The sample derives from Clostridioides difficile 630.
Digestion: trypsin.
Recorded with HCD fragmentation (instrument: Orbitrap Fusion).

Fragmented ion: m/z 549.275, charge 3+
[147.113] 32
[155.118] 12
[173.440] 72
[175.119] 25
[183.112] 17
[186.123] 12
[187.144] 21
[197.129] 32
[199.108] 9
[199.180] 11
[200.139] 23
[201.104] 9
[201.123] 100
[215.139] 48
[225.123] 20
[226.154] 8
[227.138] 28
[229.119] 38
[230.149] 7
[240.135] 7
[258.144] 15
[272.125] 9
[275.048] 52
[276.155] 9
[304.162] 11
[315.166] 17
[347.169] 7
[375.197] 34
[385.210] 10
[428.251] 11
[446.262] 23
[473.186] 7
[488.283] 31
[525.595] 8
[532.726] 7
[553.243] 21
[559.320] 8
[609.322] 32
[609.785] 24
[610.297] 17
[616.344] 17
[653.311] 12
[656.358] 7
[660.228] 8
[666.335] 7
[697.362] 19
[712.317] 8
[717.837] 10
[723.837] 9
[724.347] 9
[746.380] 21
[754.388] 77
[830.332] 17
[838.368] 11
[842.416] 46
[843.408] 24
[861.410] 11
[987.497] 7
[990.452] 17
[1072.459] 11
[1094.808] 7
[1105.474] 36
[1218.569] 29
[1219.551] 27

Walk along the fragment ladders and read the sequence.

A precursor at m/z 549.275 with charge 3+ means a neutral mass of 1644.803 Da.

Starting from water plus a proton (19.018), the y series reads from the C-terminus:
y1 147.113: +128.095 = K
y2 276.155: +129.042 = E
y4 446.262: +170.107 = a gap that fits A + V, or G + L/I (order open)
y5 609.322: +163.060 = Y
y6 746.380: +137.058 = H
y7 861.410: +115.030 = D
y8 990.452: +129.042 = E
y9 1105.474: +115.022 = D
y10 1218.569: +113.095 = L/I
From the final y ion to the whole peptide (MH+): 427.24 = an unresolved gap

Here is the b series, read from the N-terminus and starting from a proton (1.007):
b2 200.139: +199.132 = a gap that fits A + K (order open)
b3 315.166: +115.027 = D
b4 428.251: +113.085 = L/I
b6 656.358: +228.107 = a gap that fits D + L/I, or E + V, or M + P (order open)

That gives <gap 199.132>DLLDEDHY<gap 170.107>EK; these steps do not settle the rest. L stands for leucine or isoleucine, which have the same mass.

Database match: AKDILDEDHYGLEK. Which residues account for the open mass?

199.132 Da is AK, whose residues add up to 199.132.
170.107 Da is GL, whose residues add up to 170.106.
Its calculated mass is 1644.800 Da, and the precursor gives 1644.803.

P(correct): 99%
Identified fragments: 147.113 (y(1)), 183.112 (b(2)-NH3), 200.139 (b(2)), 258.144 (y(2)-H2O), 276.155 (y(2)), 315.166 (b(3)), 428.251 (b(4)), 446.262 (y(4)), 473.186 (internal-LDED), 525.595 (y(13)+++), 553.243 (y(9)++), 609.322 (y(5)), 609.785 (y(10)++), 656.358 (b(6)), 666.335 (y(11)++), 723.837 (y(12)++), 746.380 (y(6)), 843.408 (y(7)-H2O), 861.410 (y(7)), 990.452 (y(8)), 1105.474 (y(9)), 1218.569 (y(10))